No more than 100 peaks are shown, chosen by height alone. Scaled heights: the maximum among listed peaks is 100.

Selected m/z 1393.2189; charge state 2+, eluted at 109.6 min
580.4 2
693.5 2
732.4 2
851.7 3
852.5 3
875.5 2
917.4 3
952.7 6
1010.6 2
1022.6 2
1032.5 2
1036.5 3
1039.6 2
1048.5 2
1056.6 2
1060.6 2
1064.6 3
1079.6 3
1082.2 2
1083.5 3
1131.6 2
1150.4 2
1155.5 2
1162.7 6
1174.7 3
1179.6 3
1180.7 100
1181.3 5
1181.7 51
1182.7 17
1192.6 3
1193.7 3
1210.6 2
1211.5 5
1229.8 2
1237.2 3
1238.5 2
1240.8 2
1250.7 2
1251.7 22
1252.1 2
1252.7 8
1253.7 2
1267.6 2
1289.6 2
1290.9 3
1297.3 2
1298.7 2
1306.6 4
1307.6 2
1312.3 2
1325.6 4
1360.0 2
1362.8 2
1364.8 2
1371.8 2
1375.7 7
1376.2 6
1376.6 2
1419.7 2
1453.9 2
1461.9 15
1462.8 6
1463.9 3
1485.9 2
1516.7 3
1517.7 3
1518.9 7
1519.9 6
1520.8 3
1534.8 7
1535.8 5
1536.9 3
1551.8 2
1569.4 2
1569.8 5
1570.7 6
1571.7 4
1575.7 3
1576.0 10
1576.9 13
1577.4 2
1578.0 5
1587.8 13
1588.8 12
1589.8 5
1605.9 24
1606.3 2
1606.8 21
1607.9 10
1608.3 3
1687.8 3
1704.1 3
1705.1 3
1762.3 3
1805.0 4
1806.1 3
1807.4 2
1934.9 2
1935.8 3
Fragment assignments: 580.4 = y2, 693.5 = y3, 851.7 = y5, 852.5 = b8, 952.7 = y6, 1064.6 = b10-H2O, 1162.7 = y8-H2O, 1180.7 = y8, 1192.6 = b11-H2O, 1193.7 = b11-NH3, 1210.6 = b11, 1250.7 = b12-NH3, 1251.7 = y9, 1267.6 = b12, 1306.6 = b13-H2O, 1364.8 = y10, 1461.9 = y11, 1462.8 = y11 M+1, 1516.7 = b15-H2O, 1518.9 = y12, 1519.9 = y12 M+1, 1534.8 = b15, 1535.8 = b15 M+1, 1576.0 = y13, 1587.8 = b16-H2O, 1605.9 = b16, 1704.1 = y14, 1705.1 = y14 M+1, 1805.0 = y15, 1806.1 = y15 M+1
Peptide: YLSSVSSQETQGGPLAPMTGTIEK(+304.21)
Estimated confidence: 99%
Modified residues: an iTRAQ 8-plex tag on K24
Elemental formula: C113[13C]7H197N30[15N]O42S
Matched intensity: 47%
Bond coverage: 13 of 23
Organism: Homo sapiens
Precursor neutral mass: 2784.423 Da
Residues the ladder does not order: Y1-Q8, P17-M18, G20-T21, E23-K24

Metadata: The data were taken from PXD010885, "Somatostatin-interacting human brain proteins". The biological material was derived from Homo sapiens. Digestion: trypsin. The spectra come from Orbitrap Fusion ETD, and fragmentation was by CID. Expect fragment mass errors of up to 0.5 m/z.